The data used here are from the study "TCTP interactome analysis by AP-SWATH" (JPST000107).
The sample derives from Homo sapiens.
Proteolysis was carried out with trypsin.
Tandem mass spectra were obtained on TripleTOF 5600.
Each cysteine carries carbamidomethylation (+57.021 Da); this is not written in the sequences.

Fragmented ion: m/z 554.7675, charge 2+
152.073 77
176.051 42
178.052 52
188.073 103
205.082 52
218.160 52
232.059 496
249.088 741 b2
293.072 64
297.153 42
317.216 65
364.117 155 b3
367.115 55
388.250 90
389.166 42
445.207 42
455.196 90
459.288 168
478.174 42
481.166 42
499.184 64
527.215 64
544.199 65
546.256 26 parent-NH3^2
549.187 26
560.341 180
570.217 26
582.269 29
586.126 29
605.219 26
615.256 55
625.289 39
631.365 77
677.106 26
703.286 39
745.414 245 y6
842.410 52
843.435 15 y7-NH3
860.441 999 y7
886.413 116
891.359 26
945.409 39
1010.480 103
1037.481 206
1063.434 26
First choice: M[Oxidation]TDDKDVLR
How sure: 0.50
Also possible: anything else (0.50)
Measured neutral mass: 1107.520 Da